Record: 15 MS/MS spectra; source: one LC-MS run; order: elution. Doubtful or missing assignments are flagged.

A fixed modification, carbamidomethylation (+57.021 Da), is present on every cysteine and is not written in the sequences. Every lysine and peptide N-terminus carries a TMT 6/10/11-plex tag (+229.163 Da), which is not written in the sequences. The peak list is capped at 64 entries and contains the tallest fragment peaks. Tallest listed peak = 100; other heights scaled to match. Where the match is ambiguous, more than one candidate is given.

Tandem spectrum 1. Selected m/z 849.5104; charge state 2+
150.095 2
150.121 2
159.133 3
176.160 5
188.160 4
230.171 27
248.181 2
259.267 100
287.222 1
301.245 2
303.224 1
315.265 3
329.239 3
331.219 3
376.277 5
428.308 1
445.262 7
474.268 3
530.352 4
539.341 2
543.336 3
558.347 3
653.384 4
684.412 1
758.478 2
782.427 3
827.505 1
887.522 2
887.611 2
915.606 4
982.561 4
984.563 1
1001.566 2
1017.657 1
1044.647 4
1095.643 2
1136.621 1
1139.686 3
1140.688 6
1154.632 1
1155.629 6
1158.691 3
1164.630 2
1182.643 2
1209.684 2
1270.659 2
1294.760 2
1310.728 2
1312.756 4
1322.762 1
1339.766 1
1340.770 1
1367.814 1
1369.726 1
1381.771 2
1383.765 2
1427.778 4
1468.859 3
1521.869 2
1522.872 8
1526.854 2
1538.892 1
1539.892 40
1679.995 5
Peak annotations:
230.171,cleaved tag
303.224,a1
331.219,b1
376.277,y1
445.262,b2
530.352,a3
539.341,y2
558.347,b3
653.384,y3
782.427,y4
887.611,a4
915.606,b4
1044.647,b5
1139.686,y5
1140.688,b6-H2O
1158.691,b6
Ranked matches:
1) TNIKENYK via the M+1 peak, probability 99%
PTMs: only the fixed ones; Calculated monoisotopic mass: 1696.0128 Da; Bond coverage: 7 of 7

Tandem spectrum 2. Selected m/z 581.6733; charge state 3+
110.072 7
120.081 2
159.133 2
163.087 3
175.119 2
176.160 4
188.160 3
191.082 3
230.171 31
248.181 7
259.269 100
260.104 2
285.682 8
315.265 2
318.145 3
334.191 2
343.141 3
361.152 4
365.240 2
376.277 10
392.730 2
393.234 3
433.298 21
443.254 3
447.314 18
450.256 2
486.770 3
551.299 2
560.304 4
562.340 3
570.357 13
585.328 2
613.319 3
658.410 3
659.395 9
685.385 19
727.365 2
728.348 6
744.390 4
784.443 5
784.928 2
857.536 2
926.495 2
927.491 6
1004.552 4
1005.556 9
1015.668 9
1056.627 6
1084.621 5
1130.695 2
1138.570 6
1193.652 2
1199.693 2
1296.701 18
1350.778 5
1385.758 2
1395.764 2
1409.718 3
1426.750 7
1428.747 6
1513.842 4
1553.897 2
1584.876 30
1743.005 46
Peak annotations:
230.171,cleaved tag
365.240,a1
376.277,y1
393.234,b1
447.314,y2
450.256,b2
562.340,y3
585.328,a3
613.319,b3
659.395,y4
727.365,b4
1056.627,a5
1084.621,b5
1130.695,y6
1296.701,b7
1350.778,y8
1743.005,parent
Ranked matches:
1) YGYNKPN[+0.9840]AK, probability 99%
PTMs: deamidation on N7; Calculated monoisotopic mass: 1741.9972 Da; Error: +0.5 ppm; Bond coverage: 8 of 8

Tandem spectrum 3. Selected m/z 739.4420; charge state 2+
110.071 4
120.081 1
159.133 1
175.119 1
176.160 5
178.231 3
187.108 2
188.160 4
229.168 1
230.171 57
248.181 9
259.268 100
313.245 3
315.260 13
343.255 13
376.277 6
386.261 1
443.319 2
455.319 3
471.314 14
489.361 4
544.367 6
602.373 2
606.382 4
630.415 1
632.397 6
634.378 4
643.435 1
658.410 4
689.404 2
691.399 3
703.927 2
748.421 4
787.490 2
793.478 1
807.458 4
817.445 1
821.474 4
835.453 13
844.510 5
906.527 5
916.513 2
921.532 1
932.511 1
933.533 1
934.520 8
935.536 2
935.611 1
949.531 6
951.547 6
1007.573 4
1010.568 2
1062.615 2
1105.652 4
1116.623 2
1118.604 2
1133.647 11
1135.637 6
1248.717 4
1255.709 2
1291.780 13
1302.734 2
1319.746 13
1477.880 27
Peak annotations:
187.108,y2
230.171,cleaved tag
315.260,a1
343.255,b1
443.319,a2
471.314,b2
544.367,y3
606.382,a3
634.378,b3
643.435,y4
691.399,b4
748.421,b5
787.490,y6
807.458,a6
817.445,b6-H2O
835.453,b6
844.510,y7
906.527,a7
916.513,b7-H2O
934.520,b7
1007.573,y8
1118.604,y9-NH3
1135.637,y9
1291.780,b8
1477.880,parent
Ranked matches:
1) IQYGGSVKPA, probability 99%
PTMs: only the fixed ones; Calculated monoisotopic mass: 1476.8706 Da; Error: -0.8 ppm; Bond coverage: 8 of 9

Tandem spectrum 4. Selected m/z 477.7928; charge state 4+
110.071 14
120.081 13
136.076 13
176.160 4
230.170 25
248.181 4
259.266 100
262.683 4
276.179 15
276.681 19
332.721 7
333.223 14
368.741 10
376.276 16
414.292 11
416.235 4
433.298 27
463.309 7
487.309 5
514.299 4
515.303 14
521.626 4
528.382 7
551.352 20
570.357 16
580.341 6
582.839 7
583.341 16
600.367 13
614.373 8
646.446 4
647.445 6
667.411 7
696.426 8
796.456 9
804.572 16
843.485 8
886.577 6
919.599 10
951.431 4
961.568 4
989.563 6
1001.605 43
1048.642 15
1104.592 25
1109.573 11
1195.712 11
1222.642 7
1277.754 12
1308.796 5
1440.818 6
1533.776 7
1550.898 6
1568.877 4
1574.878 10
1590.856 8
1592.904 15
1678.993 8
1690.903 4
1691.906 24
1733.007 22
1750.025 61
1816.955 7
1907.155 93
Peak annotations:
120.081,imm F
230.170,cleaved tag
376.276,y1
583.341,b3-NH3
600.367,b3
696.426,b4-NH3
804.572,y3
919.599,y4
961.568,a6
989.563,b6
1048.642,y5
1104.592,b7
1195.712,y6
1308.796,y7
Ranked matches:
1) VRDLFEN[+0.9840]AKK, probability 99%
PTMs: deamidation on N7; Calculated monoisotopic mass: 1907.1449 Da; Error: -1.5 ppm; Bond coverage: 6 of 9

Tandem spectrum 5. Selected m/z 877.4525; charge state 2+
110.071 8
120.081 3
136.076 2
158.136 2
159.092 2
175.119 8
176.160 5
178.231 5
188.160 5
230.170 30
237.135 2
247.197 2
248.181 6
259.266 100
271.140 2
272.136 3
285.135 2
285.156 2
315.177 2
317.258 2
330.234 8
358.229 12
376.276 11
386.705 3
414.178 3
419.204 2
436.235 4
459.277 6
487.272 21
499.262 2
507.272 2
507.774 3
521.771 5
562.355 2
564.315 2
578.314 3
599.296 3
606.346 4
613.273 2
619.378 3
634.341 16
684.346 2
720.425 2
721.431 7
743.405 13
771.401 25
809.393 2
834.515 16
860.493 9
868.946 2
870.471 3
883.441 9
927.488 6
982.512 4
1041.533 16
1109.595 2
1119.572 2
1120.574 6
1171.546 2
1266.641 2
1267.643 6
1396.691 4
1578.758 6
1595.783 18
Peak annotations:
110.071,imm H
120.081,imm F
136.076,imm Y
175.119,y1
230.170,cleaved tag
271.140,internal VGN
272.136,y2-NH3
285.156,internal GNL
330.234,a1
358.229,b1
414.178,internal EFH
419.204,y3-NH3
436.235,y3
459.277,a2
487.272,b2
599.296,y4
606.346,a3
634.341,b3
743.405,a4
771.401,b4
809.393,y6-NH3
870.471,b5
883.441,y7
927.488,b6
982.512,y8
1041.533,b7
1119.572,y9
1120.574,y9 isotope
1266.641,y10
1267.643,y10 isotope
Ranked matches:
1) QEFHVGNLYFNR via the M+1 peak, probability 99%
PTMs: only the fixed ones; Calculated monoisotopic mass: 1751.8946 Da; Bond coverage: 10 of 11

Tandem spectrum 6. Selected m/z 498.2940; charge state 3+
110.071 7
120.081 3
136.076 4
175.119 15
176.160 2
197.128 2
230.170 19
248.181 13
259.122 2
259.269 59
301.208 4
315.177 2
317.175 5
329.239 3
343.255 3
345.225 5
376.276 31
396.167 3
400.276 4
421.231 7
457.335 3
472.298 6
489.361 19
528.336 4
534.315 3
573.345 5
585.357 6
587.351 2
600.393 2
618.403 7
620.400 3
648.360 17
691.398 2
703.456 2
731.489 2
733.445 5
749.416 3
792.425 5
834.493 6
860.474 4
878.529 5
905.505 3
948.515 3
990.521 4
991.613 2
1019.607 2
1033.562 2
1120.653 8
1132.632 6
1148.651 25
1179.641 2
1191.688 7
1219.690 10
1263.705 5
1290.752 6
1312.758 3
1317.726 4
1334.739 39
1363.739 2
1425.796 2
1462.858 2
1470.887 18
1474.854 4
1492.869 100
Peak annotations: nothing assigned
Ranked matches: no confident match

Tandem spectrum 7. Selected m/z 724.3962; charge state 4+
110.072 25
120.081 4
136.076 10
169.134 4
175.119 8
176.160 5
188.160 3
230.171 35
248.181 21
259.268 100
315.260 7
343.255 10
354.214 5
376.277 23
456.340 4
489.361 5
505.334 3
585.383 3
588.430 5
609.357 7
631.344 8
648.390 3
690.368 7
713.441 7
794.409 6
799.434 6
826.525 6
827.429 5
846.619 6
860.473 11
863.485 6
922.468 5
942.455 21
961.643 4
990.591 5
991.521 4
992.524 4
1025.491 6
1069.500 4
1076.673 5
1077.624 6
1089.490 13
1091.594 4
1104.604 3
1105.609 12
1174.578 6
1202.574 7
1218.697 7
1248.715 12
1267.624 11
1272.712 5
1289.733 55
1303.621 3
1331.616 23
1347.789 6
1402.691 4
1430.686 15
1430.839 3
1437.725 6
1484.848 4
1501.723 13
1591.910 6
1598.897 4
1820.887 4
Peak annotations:
110.072,imm H
136.076,imm Y
230.171,cleaved tag
376.277,y1
631.344,b4
794.409,b5
846.619,y3
922.468,b6
961.643,y4
1069.500,b7
1076.673,y5
1248.715,y7
1347.789,y8
1484.848,y9
1598.897,y10
Ranked matches:
1) MVGNYQM[+15.9949]LLNHVGDDDLKK via the M+1 peak, probability 98%
PTMs: oxidation on M7; Calculated monoisotopic mass: 2892.5446 Da; Bond coverage: 12 of 18

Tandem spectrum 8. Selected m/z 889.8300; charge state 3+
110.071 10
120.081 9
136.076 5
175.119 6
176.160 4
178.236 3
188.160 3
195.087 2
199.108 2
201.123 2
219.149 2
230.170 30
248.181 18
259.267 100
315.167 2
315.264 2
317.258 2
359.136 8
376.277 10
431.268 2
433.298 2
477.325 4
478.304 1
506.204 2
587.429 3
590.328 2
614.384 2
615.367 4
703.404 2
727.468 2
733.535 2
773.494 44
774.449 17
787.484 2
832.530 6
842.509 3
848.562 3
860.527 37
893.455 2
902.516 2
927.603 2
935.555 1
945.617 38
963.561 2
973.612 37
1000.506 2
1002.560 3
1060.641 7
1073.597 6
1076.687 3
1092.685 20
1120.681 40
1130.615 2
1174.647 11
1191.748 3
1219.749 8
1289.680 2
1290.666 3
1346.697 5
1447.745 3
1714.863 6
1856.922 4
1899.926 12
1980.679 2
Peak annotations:
120.081,imm F
175.119,y1
201.123,internal SI
230.170,cleaved tag
478.304,b5-H2O++
587.429,b1
590.328,y5
773.494,b3
774.449,y7
832.530,a4
842.509,b4-H2O
860.527,b4
945.617,a5
973.612,b5
1002.560,y9
1073.597,y10
1092.685,a6
1120.681,b6
1174.647,y11
1191.748,a7
1219.749,b7
1289.680,y12
1346.697,y13
1447.745,y14
Ranked matches:
1) KADSIFVTGN[+0.9840]TAIDALNTTVR via the M+1 peak, probability 90%
PTMs: deamidation on N10; Calculated monoisotopic mass: 2665.4692 Da; Bond coverage: 14 of 20

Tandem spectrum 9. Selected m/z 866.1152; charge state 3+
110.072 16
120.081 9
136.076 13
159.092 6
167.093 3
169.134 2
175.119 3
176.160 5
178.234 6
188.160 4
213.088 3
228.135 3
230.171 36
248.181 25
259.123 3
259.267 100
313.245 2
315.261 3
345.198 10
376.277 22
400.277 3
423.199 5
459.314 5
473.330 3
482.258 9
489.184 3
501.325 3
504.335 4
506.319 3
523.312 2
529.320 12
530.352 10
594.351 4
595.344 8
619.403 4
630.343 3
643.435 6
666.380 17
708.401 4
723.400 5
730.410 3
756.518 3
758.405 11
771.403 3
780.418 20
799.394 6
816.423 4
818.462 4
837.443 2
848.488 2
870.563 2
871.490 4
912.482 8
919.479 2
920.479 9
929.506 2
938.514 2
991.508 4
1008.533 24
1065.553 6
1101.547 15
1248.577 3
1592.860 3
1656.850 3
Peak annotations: nothing assigned
Ranked matches: unknown

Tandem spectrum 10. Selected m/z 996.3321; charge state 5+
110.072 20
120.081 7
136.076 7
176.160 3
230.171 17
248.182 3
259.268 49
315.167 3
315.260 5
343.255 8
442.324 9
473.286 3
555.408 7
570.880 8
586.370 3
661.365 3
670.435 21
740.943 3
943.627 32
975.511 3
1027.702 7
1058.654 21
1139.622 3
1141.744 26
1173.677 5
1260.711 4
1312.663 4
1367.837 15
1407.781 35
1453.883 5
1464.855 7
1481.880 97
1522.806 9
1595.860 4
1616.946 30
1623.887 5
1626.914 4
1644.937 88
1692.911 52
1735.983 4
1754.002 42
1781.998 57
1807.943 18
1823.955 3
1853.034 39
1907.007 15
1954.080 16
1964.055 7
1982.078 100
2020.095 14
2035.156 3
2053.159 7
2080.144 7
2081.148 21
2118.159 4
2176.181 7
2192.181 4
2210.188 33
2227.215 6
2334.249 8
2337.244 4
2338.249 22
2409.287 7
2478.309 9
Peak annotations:
110.072,imm H
120.081,imm F
136.076,imm Y
230.171,cleaved tag
315.167,internal GTGV
315.260,a1
343.255,b1
442.324,b2
473.286,y4
555.408,b3
586.370,y5
661.365,b13+++
670.435,b4
943.627,y6
1027.702,b5
1058.654,y7
1141.744,b6
1173.677,y8
1260.711,y9
1367.837,b8
1407.781,y10
1453.883,a9
1464.855,b9-NH3
1481.880,b9
1522.806,y11
1616.946,a10
1626.914,b10-H2O
1644.937,b10
1692.911,y13
1754.002,a11
1781.998,b11
1807.943,y14
1853.034,b12
1907.007,y15
1954.080,a13
1964.055,b13-H2O
1982.078,b13
2020.095,y16
2053.159,a14
2081.148,b14
2176.181,y18
2192.181,b15-H2O
2210.188,b15
2334.249,y20
2338.249,b16
2409.287,b17
2478.309,b18-H2O
Ranked matches:
1) LVLN[+0.9840]KNPENYHAEVEQASFGTGVLVDGLDFSDDKLLQGR via the M+1 peak, probability 90%
PTMs: deamidation on N4; Calculated monoisotopic mass: 4975.6176 Da; Bond coverage: 30 of 38

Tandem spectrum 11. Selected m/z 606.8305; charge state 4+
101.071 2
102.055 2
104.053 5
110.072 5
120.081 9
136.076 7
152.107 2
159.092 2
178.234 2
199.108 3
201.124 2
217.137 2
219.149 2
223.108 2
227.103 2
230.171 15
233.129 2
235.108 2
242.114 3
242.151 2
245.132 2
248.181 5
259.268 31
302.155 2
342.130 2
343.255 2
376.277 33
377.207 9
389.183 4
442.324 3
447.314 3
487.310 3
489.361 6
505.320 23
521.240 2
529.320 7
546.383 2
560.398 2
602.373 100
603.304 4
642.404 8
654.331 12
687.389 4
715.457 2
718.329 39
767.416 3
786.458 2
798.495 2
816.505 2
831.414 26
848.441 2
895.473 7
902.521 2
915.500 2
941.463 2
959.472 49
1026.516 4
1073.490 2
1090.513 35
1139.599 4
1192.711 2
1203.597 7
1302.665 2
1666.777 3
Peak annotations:
101.071,imm Q
102.055,imm E
104.053,imm M
120.081,imm F
199.108,internal PE-CO
217.137,internal ML-CO
227.103,internal PE
230.171,cleaved tag
235.108,internal FS
242.151,internal LQ
245.132,internal ML
342.130,internal PED
376.277,y1
377.207,b1
487.310,y2-H2O
505.320,y2
602.373,y3
603.304,b3
654.331,b4-CH4SO
715.457,y4
718.329,b4
767.416,b5-CH4SO
798.495,y5-H2O
816.505,y5
831.414,b5
895.473,b6-CH4SO
941.463,b6-H2O
959.472,b6
1026.516,b7-CH4SO
1073.490,b7-NH3
1090.513,b7
1139.599,b8-CH4SO
1203.597,b8
1302.665,b9
Ranked matches:
1) M[+15.9949]PEDLQMLVFSATIPEK via the M+1 peak, probability 99%
PTMs: oxidation on M1; Calculated monoisotopic mass: 2422.2894 Da; Bond coverage: 13 of 16

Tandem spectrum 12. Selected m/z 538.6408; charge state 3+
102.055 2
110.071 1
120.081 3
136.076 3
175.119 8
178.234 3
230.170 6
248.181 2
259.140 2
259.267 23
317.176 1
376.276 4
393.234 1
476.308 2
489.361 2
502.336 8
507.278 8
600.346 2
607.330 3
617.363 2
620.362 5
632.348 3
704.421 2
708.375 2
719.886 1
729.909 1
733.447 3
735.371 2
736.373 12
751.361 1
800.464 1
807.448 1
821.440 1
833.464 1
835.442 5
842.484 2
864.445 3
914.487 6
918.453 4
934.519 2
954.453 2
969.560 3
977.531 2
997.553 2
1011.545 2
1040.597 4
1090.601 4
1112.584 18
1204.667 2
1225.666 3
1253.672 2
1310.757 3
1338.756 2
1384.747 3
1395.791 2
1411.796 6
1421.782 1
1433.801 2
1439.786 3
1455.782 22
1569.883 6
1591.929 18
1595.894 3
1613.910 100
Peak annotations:
136.076,imm Y
175.119,y1
230.170,cleaved tag
259.140,y2-NH3
393.234,b1
502.336,y4
507.278,b2
617.363,y5
620.362,b3
733.447,b4
751.361,y6-NH3
864.445,y7-NH3
969.560,a6
977.531,y8-NH3
997.553,b6
1112.584,b7
1204.667,y10-NH3
1225.666,b8
1310.757,a9
1338.756,b9
1421.782,b10-H2O
1613.910,parent
Ranked matches:
1) YNILLEDLLTR, carrying a sodium ion in place of a proton (+21.982 Da) at an undetermined site, probability 90%

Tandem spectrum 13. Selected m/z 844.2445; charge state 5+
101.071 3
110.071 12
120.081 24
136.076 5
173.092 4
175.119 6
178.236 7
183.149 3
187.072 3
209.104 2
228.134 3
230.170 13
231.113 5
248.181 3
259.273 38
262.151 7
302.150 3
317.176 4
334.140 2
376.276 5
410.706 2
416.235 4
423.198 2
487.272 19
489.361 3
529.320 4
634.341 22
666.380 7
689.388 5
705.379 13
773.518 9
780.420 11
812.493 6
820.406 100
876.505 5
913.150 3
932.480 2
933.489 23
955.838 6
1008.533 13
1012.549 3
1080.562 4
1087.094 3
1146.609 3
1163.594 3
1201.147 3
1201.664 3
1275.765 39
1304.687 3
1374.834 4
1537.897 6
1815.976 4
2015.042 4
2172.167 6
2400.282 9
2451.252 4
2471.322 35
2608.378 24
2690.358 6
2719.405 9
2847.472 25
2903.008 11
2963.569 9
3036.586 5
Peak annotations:
101.071,imm Q
110.071,imm H
120.081,imm F
136.076,imm Y
173.092,internal TA
175.119,y1
187.072,internal AD
209.104,internal HA
228.134,internal VQ
230.170,cleaved tag
334.140,internal FAD
416.235,b2
487.272,b3
634.341,b4
705.379,b5
773.518,y4
820.406,b6
933.489,b7
1080.562,b8
1163.594,b9-H2O
1275.765,y8
1304.687,y19++
1374.834,y9
1537.897,y10
1815.976,y12
2172.167,y15
2400.282,y17
2471.322,y18
2608.378,y19
2719.405,y20-NH3
2847.472,y21-NH3
2963.569,y22
Ranked matches:
1) DAAFADIFTAVQQHAVEAERYDYVPLYEIQKR via the M+2 peak, probability 95%
PTMs: only the fixed ones; Calculated monoisotopic mass: 4214.1842 Da; Bond coverage: 18 of 31

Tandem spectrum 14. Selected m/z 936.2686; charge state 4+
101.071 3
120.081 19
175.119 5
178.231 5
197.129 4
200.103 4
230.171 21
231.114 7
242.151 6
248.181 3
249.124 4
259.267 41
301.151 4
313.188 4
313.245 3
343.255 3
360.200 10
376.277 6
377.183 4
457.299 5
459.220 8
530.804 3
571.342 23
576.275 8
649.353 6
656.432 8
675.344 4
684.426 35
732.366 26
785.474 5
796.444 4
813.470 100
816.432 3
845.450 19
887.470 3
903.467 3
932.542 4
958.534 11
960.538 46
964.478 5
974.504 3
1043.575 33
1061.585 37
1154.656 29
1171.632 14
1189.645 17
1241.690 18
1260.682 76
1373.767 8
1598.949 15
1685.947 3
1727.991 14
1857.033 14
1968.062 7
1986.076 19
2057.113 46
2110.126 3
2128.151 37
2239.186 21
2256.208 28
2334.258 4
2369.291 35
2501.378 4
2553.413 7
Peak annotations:
101.071,imm Q
120.081,imm F
175.119,y1
197.129,internal PV
200.103,internal QA
230.171,cleaved tag
231.114,internal FT-H2O
242.151,internal LQ
249.124,internal FT
301.151,internal TQA
313.188,internal QAI
343.255,b1
360.200,y4
377.183,internal FTQ
457.299,b2
571.342,b3
576.275,y6
656.432,a4
675.344,y7
684.426,b4
732.366,y8
785.474,a5
796.444,b5-NH3
813.470,b5
845.450,y9
932.542,a6
958.534,y10
960.538,b6
1043.575,b7-H2O
1061.585,b7
1154.656,y12
1171.632,b8-H2O
1189.645,b8
1241.690,y13
1260.682,b9
1373.767,b10
1598.949,y14
1685.947,b13
1727.991,y15
1857.033,y16
1968.062,y17-H2O
1986.076,y17
2057.113,y18
2110.126,y19-H2O
2128.151,y19
2239.186,y20-NH3
2256.208,y20
2369.291,y21
2501.378,b18
2553.413,y23
Ranked matches:
1) LNNLEFTQAILQAAEEEKSPVILGVSEGAGR, probability 99%
PTMs: only the fixed ones; Calculated monoisotopic mass: 3741.0354 Da; Error: +2.6 ppm; Bond coverage: 26 of 30

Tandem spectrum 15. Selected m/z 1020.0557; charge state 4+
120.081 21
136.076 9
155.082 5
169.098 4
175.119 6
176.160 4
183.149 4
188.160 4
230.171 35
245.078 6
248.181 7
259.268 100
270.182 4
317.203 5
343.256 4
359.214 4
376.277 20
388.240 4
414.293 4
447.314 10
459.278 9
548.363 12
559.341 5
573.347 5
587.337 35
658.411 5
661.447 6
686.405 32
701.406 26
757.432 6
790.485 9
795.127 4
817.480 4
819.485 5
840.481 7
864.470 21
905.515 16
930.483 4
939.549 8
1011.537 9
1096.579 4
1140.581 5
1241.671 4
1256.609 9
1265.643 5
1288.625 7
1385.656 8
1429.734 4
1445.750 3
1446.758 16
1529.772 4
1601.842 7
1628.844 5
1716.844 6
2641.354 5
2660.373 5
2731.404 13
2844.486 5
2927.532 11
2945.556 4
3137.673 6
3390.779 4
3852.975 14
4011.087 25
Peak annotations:
230.171,cleaved tag
317.203,b1
376.277,y1
388.240,b2
447.314,y2
459.278,b3
548.363,y3
559.341,a4
587.337,b4
658.411,a5
661.447,y4
686.405,b5
790.485,y5
840.481,b7
905.515,y6
939.549,b8
Ranked matches:
1) SAAQVPGVPDQSNVNDKELQTAITLIDELTAK plus an aluminium ion in place of three protons (+23.958 Da), site not determined, probability 40%

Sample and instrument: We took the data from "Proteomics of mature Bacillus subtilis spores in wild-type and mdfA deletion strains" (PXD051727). The sample is from Bacillus subtilis PY79. Recorded for this sample: strain: PY79; material: mature spores; extract: high pH reversed-phase peptide fraction; fraction: 5. Cleaved with trypsin. Spectra were acquired on Orbitrap Fusion.